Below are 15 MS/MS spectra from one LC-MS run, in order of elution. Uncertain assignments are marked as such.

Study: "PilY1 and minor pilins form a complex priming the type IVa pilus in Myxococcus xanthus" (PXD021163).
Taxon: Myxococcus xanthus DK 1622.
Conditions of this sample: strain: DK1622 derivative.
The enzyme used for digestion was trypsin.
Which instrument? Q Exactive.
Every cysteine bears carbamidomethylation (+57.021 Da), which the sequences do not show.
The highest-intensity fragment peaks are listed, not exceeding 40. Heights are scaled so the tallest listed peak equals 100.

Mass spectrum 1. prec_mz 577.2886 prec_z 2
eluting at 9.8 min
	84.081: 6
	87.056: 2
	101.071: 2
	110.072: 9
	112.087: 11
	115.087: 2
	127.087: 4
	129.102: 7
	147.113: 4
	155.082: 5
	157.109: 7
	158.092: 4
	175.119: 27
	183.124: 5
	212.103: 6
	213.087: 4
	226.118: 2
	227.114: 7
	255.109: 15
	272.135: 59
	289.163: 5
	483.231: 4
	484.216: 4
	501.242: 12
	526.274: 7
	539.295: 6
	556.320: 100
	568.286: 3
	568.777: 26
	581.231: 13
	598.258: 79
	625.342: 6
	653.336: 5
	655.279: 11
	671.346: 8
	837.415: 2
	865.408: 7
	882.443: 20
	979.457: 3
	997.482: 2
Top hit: RDPNN[+0.9840]GPLNR
Certainty: 99%
Alternatives: -
Matched peaks: {"87.056": "immonium N", "112.087": "immonium R-NH3", "127.087": "internal GP-CO", "155.082": "internal GP", "157.109": "y1-H2O", "158.092": "y1-NH3", "175.119": "y1", "212.103": "internal PN", "213.087": "internal DP", "255.109": "b2-NH3", "272.135": "b2", "289.163": "y2", "483.231": "b4", "539.295": "y5-NH3", "556.320": "y5", "568.286": "p-H2O++", "568.777": "p-NH3++", "581.231": "b5-NH3", "598.258": "b5", "655.279": "b6", "671.346": "y6", "882.443": "y8", "979.457": "b9"}

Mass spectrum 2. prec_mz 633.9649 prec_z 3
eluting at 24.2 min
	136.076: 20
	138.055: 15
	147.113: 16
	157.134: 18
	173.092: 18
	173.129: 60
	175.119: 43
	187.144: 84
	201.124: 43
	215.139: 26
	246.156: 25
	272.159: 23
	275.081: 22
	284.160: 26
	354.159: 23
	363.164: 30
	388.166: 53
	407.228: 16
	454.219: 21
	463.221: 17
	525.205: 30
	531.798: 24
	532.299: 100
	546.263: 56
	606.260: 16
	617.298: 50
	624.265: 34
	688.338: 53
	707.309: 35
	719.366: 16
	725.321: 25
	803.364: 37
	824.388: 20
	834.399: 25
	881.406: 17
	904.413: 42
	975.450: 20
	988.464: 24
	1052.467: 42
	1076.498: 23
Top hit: HGN[+0.9840]NTVTVTATDAAGNEAR
Certainty: 50%
Alternatives: HGNN[+0.9840]TVTVTATDAAGNEAR [45%]
Matched peaks under the best match: {"173.092": "internal TA", "173.129": "internal TV-CO", "175.119": "y1", "201.124": "internal TV", "246.156": "y2", "272.159": "internal VTA", "354.159": "b7-H2O++", "363.164": "b7++", "454.219": "b9-H2O++", "463.221": "b9++", "525.205": "b5", "546.263": "y5", "606.260": "b6-H2O", "617.298": "y6", "688.338": "y7", "707.309": "b7-H2O", "725.321": "b7", "803.364": "y8", "824.388": "b8", "904.413": "y9", "975.450": "y10", "1076.498": "y11"}

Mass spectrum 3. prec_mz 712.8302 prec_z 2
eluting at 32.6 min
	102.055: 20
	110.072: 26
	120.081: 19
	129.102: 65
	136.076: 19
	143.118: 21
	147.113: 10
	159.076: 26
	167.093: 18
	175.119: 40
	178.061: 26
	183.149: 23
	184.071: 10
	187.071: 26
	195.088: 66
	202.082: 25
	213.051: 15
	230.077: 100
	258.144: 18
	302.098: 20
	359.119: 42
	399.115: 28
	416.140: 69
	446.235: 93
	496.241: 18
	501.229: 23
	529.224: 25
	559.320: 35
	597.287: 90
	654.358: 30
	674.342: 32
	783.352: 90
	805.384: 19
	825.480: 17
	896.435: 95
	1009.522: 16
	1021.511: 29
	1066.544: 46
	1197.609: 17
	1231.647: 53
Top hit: NDEGIIAN[+0.9840]TGYEK
Certainty: 98%
Alternatives: -
Matched peaks: {"102.055": "immonium E", "129.102": "y1-H2O", "136.076": "immonium Y", "147.113": "y1", "159.076": "internal TG", "187.071": "internal EG", "202.082": "a2", "213.051": "b2-NH3", "230.077": "b2", "258.144": "y2-H2O", "302.098": "internal DEG", "359.119": "b3", "399.115": "b4-NH3", "416.140": "b4", "496.241": "y4", "501.229": "a5", "529.224": "b5", "597.287": "y5", "783.352": "y7", "896.435": "y8", "1009.522": "y9", "1066.544": "y10"}

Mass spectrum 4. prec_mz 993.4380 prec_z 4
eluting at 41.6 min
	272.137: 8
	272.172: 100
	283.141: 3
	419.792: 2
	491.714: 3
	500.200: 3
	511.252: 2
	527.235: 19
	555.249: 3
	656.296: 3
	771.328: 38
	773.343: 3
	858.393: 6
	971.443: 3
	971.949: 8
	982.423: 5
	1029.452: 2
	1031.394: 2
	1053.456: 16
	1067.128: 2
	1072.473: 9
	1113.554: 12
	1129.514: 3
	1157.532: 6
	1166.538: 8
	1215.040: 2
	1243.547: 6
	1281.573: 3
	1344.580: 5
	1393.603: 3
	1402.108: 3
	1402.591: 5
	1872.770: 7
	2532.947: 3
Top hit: RDPGETDPNAIDSDGDGLSDGAEDANRN[+0.9840]GVVSPGETDPR picked at isotope +2
Certainty: 80%
Alternatives: RDPGETDPNAIDSDGDGLSDGAEDAN[+0.9840]RNGVVSPGETDPR picked at isotope +2 [10%]
Matched peaks under the best match: {"272.137": "b2", "272.172": "y2", "283.141": "internal PNA", "491.714": "b9++", "500.200": "internal PGETD", "511.252": "internal PNAID", "527.235": "b10++", "555.249": "b5", "656.296": "b6", "771.328": "b7", "858.393": "y8", "971.443": "y19++", "971.949": "y19++ M+1", "982.423": "b9", "1053.456": "b10", "1072.473": "y21++", "1113.554": "y11", "1157.532": "y23++", "1166.538": "b11", "1215.040": "y24++", "1243.547": "y25++", "1281.573": "b12", "1344.580": "y27++", "1393.603": "y28-NH3++", "1402.108": "y28++"}

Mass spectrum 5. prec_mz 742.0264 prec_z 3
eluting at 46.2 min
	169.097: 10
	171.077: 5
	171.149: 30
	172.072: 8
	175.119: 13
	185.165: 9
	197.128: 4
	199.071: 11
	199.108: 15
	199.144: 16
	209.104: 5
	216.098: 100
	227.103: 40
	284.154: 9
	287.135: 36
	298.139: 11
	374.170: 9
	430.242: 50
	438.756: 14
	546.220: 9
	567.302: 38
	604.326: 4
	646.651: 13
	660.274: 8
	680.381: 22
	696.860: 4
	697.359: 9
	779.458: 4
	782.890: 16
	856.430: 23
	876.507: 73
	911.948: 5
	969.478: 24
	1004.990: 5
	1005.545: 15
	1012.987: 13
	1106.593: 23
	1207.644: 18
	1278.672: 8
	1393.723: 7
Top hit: TNAPEFGNN[+0.9840]ATTEPVLHGPTR
Certainty: 70%
Alternatives: TNAPEFGN[+0.9840]NATTEPVLHGPTR [25%]
Matched peaks under the best match: {"169.097": "internal AP", "172.072": "internal GN", "175.119": "y1", "197.128": "internal PV", "199.071": "b2-NH3", "199.108": "internal PT", "216.098": "b2", "227.103": "internal PE", "284.154": "y5++", "287.135": "b3", "298.139": "internal APE", "374.170": "internal PEF", "430.242": "y4", "438.756": "y8++", "567.302": "y5", "604.326": "y11++", "646.651": "y18+++", "680.381": "y6", "697.359": "y13++", "779.458": "y7", "782.890": "y15++", "856.430": "y16++", "876.507": "y8", "911.948": "y17-H2O++", "969.478": "y18++", "1004.990": "y19++", "1005.545": "y9", "1106.593": "y10", "1207.644": "y11", "1278.672": "y12"}

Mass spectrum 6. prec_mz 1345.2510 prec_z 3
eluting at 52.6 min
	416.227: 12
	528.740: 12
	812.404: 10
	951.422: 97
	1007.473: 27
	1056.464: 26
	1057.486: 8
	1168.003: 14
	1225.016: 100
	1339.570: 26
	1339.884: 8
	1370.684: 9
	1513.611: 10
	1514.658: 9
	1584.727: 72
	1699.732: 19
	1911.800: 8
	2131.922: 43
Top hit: RRPASEDEDFAAPASGEDGYPDDGPPNPDLYGEESPGR picked at isotope +1
Certainty: 60%
Alternatives: another sequence or form [40%]
Matched peaks: {"416.227": "y4", "528.740": "b9++", "812.404": "b7", "951.422": "b18++", "1007.473": "y9", "1056.464": "b9", "1225.016": "b23++", "1513.611": "b29++", "1584.727": "y15", "1699.732": "y16", "1911.800": "y18", "2131.922": "y20"}

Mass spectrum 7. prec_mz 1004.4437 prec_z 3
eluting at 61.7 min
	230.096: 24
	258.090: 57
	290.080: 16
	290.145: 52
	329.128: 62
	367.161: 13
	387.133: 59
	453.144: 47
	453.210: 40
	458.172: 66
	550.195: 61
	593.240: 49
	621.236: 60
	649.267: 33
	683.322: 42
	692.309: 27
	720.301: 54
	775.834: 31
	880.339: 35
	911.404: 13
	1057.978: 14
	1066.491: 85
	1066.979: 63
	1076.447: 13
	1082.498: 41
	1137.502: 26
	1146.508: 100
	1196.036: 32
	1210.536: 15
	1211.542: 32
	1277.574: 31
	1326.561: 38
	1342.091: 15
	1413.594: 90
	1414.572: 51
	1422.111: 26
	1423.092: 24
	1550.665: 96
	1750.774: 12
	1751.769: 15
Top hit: APCEYVCPVNATVHSDEGLNDMVYN[+0.9840]R
Certainty: 90%
Alternatives: -
Matched peaks: {"230.096": "internal PC-CO", "258.090": "internal PC", "290.080": "internal CE", "290.145": "y2", "329.128": "b3", "387.133": "internal PCE", "453.144": "internal CEY", "453.210": "y3", "458.172": "b4", "550.195": "internal PCEY", "593.240": "a5", "621.236": "b5", "649.267": "internal PCEYV", "683.322": "y5", "692.309": "a6", "720.301": "b6", "775.834": "y13++", "880.339": "b7", "911.404": "y16++", "1057.978": "y19-NH3++", "1066.491": "y19++", "1076.447": "b9", "1082.498": "y9", "1137.502": "y20-H2O++", "1146.508": "y20++", "1196.036": "y21++", "1211.542": "y10", "1277.574": "y22++", "1326.561": "y11", "1342.091": "y23++", "1413.594": "y12", "1422.111": "y24++", "1550.665": "y13", "1750.774": "y15", "1751.769": "y15 M+1"}

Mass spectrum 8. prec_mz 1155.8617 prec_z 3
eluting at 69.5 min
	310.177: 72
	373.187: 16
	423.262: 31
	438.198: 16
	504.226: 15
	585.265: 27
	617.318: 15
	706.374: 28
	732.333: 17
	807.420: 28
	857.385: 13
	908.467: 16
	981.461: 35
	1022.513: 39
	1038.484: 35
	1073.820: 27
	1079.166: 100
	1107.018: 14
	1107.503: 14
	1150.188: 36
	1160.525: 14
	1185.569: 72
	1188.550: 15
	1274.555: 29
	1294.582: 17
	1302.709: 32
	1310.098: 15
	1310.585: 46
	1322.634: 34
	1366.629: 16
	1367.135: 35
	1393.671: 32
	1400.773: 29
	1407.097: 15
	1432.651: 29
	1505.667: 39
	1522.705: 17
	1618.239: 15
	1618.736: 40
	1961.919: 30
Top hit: ETPGAFMLN[+0.9840]QYHNPDNIEAHYNTTGPEIYK
Certainty: 85%
Alternatives: ETPGAFMLNQYHN[+0.9840]PDNIEAHYNTTGPEIYK [5%]; ETPGAFMLNQ[+0.9840]YHNPDNIEAHYNTTGPEIYK [5%]
Matched peaks under the best match: {"310.177": "y2", "373.187": "internal PGAF", "423.262": "y3", "438.198": "b5-H2O", "504.226": "internal PGAFM", "585.265": "b6-H2O", "706.374": "y6", "807.420": "y7", "908.467": "y8", "981.461": "y17++", "1022.513": "y9", "1038.484": "y18++", "1079.166": "y28+++", "1107.018": "y19++", "1150.188": "p-NH3+++", "1185.569": "y10", "1188.550": "y20++", "1310.098": "y22++", "1322.634": "y11", "1366.629": "y23++", "1367.135": "y23++ M+1", "1393.671": "y12", "1505.667": "y25++", "1522.705": "y13", "1618.239": "y28++", "1618.736": "y28++ M+1", "1961.919": "y17"}

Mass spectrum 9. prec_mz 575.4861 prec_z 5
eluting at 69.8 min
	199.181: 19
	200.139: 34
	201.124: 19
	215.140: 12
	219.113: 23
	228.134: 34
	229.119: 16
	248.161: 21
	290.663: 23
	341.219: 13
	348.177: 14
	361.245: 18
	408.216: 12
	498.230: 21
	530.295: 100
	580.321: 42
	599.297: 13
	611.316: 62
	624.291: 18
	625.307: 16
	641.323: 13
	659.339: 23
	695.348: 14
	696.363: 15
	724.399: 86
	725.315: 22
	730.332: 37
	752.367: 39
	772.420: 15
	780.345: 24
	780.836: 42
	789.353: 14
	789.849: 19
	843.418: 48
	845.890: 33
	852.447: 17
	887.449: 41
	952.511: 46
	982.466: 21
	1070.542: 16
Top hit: FAVSHGMILNLLQSDHQTEGN[+0.9840]GGYKR
Certainty: 99%
Alternatives: -
Matched peaks: {"219.113": "b2", "290.663": "y5++", "341.219": "internal ILN", "348.177": "y6++", "580.321": "y5", "599.297": "b6", "624.291": "y11++", "695.348": "y6", "725.315": "y13++", "730.332": "b7", "752.367": "y7", "780.345": "y14-H2O++", "780.836": "y14-NH3++", "789.353": "y14++", "789.849": "y14++ M+1", "843.418": "b8", "845.890": "y15++", "982.466": "y9", "1070.542": "b10"}

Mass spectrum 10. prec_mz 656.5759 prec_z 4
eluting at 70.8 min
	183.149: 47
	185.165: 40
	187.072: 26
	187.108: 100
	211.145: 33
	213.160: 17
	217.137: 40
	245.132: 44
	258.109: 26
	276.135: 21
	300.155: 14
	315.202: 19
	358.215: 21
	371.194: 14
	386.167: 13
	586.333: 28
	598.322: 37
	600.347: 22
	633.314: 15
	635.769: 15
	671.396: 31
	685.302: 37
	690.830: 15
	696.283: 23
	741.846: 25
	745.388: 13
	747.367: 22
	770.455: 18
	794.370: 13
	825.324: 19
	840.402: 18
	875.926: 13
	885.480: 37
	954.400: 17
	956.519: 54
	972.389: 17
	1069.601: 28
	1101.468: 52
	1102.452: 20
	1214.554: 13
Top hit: IVQDAAFQAGELDTN[+0.9840]FLEHHAKPA
Certainty: 75%
Alternatives: another sequence or form [25%]
Matched peaks: {"185.165": "a2", "187.108": "y2", "213.160": "b2", "258.109": "internal DAA", "300.155": "internal GEL", "315.202": "y3", "371.194": "internal AGEL", "386.167": "internal QDAA", "598.322": "b6", "633.314": "y11++", "690.830": "y12++", "745.388": "b7", "747.367": "y13++", "840.402": "y15++", "875.926": "y16++"}

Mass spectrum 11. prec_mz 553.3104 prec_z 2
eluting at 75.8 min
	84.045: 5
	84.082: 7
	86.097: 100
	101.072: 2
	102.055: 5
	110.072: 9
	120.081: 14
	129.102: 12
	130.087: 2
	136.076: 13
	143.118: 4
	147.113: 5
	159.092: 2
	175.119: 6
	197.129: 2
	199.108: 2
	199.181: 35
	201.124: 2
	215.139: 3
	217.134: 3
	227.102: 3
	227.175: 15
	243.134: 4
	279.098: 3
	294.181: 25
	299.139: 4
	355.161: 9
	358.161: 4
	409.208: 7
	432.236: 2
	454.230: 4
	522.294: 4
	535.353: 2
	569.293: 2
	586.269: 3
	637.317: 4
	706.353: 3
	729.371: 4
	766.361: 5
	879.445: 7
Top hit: LLIEDLN[+0.9840]FK
Certainty: 99%
Alternatives: -
Matched peaks: {"84.045": "immonium E-H2O", "84.082": "immonium K-NH3", "86.097": "immonium L/I", "102.055": "immonium E", "120.081": "immonium F", "129.102": "y1-H2O", "130.087": "y1-NH3", "147.113": "y1", "199.181": "a2", "215.139": "internal IE-CO", "227.175": "b2", "243.134": "internal IE", "294.181": "y2", "358.161": "internal IED", "409.208": "y3", "522.294": "y4", "637.317": "y5", "766.361": "y6", "879.445": "y7"}

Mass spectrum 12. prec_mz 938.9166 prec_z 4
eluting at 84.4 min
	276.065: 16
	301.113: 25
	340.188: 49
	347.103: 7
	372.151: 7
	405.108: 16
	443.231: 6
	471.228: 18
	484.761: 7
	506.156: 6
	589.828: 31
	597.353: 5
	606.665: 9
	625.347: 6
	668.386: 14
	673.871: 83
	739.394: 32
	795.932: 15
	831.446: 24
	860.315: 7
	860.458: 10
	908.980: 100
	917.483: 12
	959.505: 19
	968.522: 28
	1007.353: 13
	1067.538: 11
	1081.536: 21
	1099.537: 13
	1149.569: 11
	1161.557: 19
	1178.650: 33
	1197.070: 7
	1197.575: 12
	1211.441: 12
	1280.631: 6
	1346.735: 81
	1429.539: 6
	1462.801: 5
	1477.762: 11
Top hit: DQGAGDQGMM[+15.9949]FGFACDETPELMPAPIHYAHAITR picked at isotope +2
Certainty: 75%
Alternatives: DQGAGDQGM[+15.9949]MFGFACDETPELMPAPIHYAHAITR picked at isotope +2 [25%]
Matched peaks under the best match: {"276.065": "internal CD", "301.113": "b3", "340.188": "internal PEL", "347.103": "internal ACD", "372.151": "b4", "405.108": "internal CDE", "471.228": "internal PELM", "484.761": "y8++", "506.156": "internal CDET", "589.828": "y10++", "597.353": "y5", "625.347": "y11++", "668.386": "y6", "673.871": "y12++", "739.394": "y13++", "795.932": "y14++", "831.446": "y7", "860.315": "b9", "860.458": "y15++", "908.980": "y16++", "959.505": "y17++", "968.522": "y8", "1007.353": "b10", "1081.536": "y19++", "1161.557": "y20++", "1178.650": "y10", "1197.070": "y21++", "1197.575": "y21++ M+1", "1211.441": "b12", "1346.735": "y12", "1429.539": "b14", "1477.762": "y13"}

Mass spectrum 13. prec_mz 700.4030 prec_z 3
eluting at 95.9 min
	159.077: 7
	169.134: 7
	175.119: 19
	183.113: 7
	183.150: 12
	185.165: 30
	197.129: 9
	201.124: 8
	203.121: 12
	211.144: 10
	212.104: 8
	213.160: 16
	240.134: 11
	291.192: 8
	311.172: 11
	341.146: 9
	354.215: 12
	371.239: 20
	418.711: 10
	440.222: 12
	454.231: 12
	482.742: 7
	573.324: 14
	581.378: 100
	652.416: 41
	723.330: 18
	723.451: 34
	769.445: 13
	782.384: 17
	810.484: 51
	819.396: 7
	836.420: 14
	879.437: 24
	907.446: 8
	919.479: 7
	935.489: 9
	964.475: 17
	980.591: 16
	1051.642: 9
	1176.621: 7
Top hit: LVPNEN[+0.9840]GPLLAGLSAAPLPVR
Certainty: 85%
Alternatives: LVPN[+0.9840]ENGPLLAGLSAAPLPVR [10%]
Matched peaks under the best match: {"159.077": "internal SA", "169.134": "internal VP-CO", "175.119": "y1", "183.113": "internal LS-H2O", "183.150": "internal PL-CO", "185.165": "a2", "197.129": "internal VP", "201.124": "internal LS", "211.144": "internal PL", "212.104": "internal PN", "213.160": "b2", "240.134": "internal AAP", "291.192": "y5++", "311.172": "internal VPN", "341.146": "internal PNE", "354.215": "y3-NH3", "371.239": "y3", "581.378": "y5", "652.416": "y6", "723.451": "y7", "810.484": "y8", "935.489": "b9", "980.591": "y10", "1176.621": "b12"}

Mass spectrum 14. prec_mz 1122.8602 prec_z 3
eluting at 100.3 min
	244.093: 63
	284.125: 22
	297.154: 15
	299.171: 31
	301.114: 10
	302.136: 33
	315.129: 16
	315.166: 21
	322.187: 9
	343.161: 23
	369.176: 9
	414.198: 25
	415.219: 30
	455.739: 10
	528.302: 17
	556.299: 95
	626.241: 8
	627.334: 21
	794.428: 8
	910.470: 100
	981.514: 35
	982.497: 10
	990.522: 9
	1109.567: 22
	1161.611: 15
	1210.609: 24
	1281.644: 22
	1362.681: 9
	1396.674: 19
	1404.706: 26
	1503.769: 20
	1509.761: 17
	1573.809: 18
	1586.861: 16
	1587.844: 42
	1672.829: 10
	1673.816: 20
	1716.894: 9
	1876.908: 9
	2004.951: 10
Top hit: GDAVANDAAYDLGQGAGFYLDATQAPWAPHFR picked at isotope +1
Certainty: 95%
Alternatives: -
Matched peaks: {"244.093": "b3", "297.154": "internal QAP", "299.171": "internal LGQ", "301.114": "internal AND", "315.166": "a4", "322.187": "y2", "343.161": "b4", "414.198": "b5", "455.739": "y7++", "556.299": "y4", "626.241": "b7-NH3", "627.334": "y5", "910.470": "y7", "981.514": "y8", "1109.567": "y9", "1210.609": "y10", "1281.644": "y11", "1396.674": "y12", "1509.761": "y13", "1672.829": "y14", "1876.908": "y16", "2004.951": "y18"}

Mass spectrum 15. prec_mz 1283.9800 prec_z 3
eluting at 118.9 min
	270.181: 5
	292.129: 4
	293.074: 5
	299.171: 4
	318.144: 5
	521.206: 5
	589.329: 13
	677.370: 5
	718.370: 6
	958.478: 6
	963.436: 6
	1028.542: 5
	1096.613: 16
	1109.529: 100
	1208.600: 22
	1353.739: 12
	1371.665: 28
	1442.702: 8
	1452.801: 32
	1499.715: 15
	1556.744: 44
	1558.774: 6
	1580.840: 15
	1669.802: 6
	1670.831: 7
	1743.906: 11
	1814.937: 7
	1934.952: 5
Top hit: VAVISNNRLEWAVGAYATYTLGGAYVPMYESQQVK picked at isotope +1
Certainty: 90%
Alternatives: -
Matched peaks: {"270.181": "b3", "292.129": "internal GAY", "299.171": "internal AVGA", "521.206": "internal PMYE", "589.329": "y5", "677.370": "b12++", "718.370": "y6", "958.478": "y17-H2O++", "1096.613": "b10", "1109.529": "y9", "1208.600": "y10", "1353.739": "b12", "1371.665": "y11", "1442.702": "y12", "1452.801": "b13", "1499.715": "y13", "1556.744": "y14", "1580.840": "b15", "1669.802": "y15", "1743.906": "b16", "1814.937": "b17"}